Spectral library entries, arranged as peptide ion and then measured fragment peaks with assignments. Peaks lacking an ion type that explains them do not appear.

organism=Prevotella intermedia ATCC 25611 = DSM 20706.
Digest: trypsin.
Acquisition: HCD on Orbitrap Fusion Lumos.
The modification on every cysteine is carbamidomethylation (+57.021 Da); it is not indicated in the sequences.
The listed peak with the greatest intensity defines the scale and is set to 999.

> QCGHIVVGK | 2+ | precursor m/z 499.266
84.080  203 <K-17 immonium>; 86.096  89 <L/I immonium>; 101.071  83 <a1>; 110.071  88 <H immonium>;
129.102  498 <y1-18>; 130.086  203 <y1-17>; 147.112  345 <y1>; 186.123  220 <y2-18>;
187.107  67 <y2-17>; 195.088  48 <int GH>; 204.134  999 <y2>; 272.070  44 <b2-17>;
289.629  97 <b5-18^2>; 303.202  519 <y3>; 308.171  87 <int GHI>; 326.710  48 <y6^2>;
339.163  184 <b6-18^2>; 355.222  59 <y7^2>; 402.271  255 <y4>; 407.240  65 <int GHIV>;
435.237  43 <y8^2>; 465.167  127 <b4-18>; 466.150  369 <b4-17>; 483.176  73 <b4>;
490.261  596 <p-18^2>; 490.755  834 <p-17^2>; 515.355  134 <y5>; 578.250  228 <b5-18>;
579.236  370 <b5-17>; 596.260  53 <b5>; 652.411  46 <y6>; 667.335  47 <a6>;
677.320  269 <b6-18>; 678.305  435 <b6-17>; 695.330  89 <b6>; 709.436  212 <y7>;
776.386  128 <b7-18>; 777.375  208 <b7-17>; 833.409  41 <b8-18>; 869.469  78 <y8>
Assignment confidence: almost certain

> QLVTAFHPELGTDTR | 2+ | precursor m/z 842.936
101.071  115 <a1>; 110.071  111 <H immonium>; 214.155  253 <a2>; 224.139  84 <b2-18>;
242.150  316 <b2>; 276.167  854 <y2>; 341.219  175 <b3>; 425.240  91 <b4-17>;
442.267  59 <b4>; 495.293  75 <b5-18>; 496.278  63 <b5-17>; 513.255  60 <y9^2>;
549.264  71 <y5>; 662.348  131 <y6>; 780.409  94 <b7-17>; 797.430  69 <b7>;
833.932  111 <p-18^2>; 834.429  257 <p-17^2>; 888.443  999 <y8>; 1025.502  302 <y9>;
1172.569  185 <y10>; 1173.573  191 <y10 M+1>; 1243.607  124 <y11>; 1244.610  126 <y11 M+1>;
1344.653  225 <y12>; 1392.685  69 <b13-17>; 1443.721  100 <y13>
Assignment confidence: almost certain

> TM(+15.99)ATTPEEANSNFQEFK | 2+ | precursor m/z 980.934
129.102  71 <y1-18>; 147.113  84 <y1>; 185.092  146 <b2-64>; 227.102  89 <int PE>;
249.090  739 <b2>; 256.129  179 <b3-64>; 294.181  171 <y2>; 302.117  120 <b3-18>;
320.128  412 <b3>; 403.164  230 <b4-18>; 504.213  157 <b5-18>; 698.347  103 <y5>;
812.397  109 <y6>; 899.424  264 <y7>; 1013.465  180 <y8>; 1084.502  234 <y9>;
1213.551  188 <y10>; 1422.619  145 <y12-17>; 1439.642  999 <y12>; 1540.681  155 <y13>
Assignment confidence: almost certain

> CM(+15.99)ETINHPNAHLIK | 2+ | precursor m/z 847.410
110.071  320 <H immonium>; 129.102  101 <y1-18>; 133.043  133 <a1>; 147.113  261 <y1>;
244.075  201 <b2-64>; 251.150  86 <int HL>; 260.197  318 <y2>; 308.073  390 <b2>;
373.117  178 <b3-64>; 373.281  192 <y3>; 420.199  186 <int HPNA>; 437.116  185 <b3>;
474.166  92 <b4-64>; 510.340  171 <y4>; 520.154  225 <b4-18>; 533.283  264 <int PNAHL>;
538.164  221 <b4>; 581.378  82 <y5>; 633.238  77 <b5-18>; 646.367  259 <int PNAHLI>;
652.268  78 <b11-18^2>; 652.765  125 <b11-17^2>; 661.274  422 <b11^2>; 717.816  206 <b12^2>;
792.472  999 <y7>; 815.412  411 <p-64^2>; 815.913  484 <p-64^2 M+1>; 838.350  172 <b7-64>;
838.902  182 <p-17^2>; 902.351  196 <b7>; 929.530  230 <y8>; 1043.575  437 <y9>;
1120.480  135 <b10-64>; 1156.656  164 <y10>; 1184.479  147 <b10>; 1257.538  113 <b11-64>;
1257.706  147 <y11>; 1386.748  152 <y12>
Assignment confidence: almost certain

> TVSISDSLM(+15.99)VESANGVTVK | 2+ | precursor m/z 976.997
129.102  132 <y1-18>; 130.086  61 <y1-17>; 147.113  194 <y1>; 173.128  999 <a2>;
201.123  855 <b2>; 203.067  65 <int SD>; 246.181  123 <y2>; 270.145  644 <b3-18>;
288.156  575 <b3>; 290.099  67 <int SDS>; 316.151  67 <int ISD>; 347.229  384 <y3>;
348.159  63 <int SLM(+15.99)>; 383.229  199 <b4-18>; 403.183  135 <int SISD>; 503.320  219 <y5>;
567.278  97 <y11-17^2>; 585.287  111 <b6-18>; 600.339  64 <y6-17>; 617.363  310 <y6>;
688.400  159 <y7>; 775.430  401 <y8>; 785.409  73 <b8-18>; 904.474  662 <y9>;
1003.542  550 <y10>; 1086.580  300 <y11-64>; 1150.577  482 <y11>; 1199.664  118 <y12-64>;
1263.662  167 <y12>; 1286.690  187 <y13-64>; 1350.688  170 <y13>; 1401.718  108 <y14-64>;
1465.722  184 <y14>; 1488.753  308 <y15-64>; 1552.752  320 <y15>; 1752.876  68 <y17>
Assignment confidence: almost certain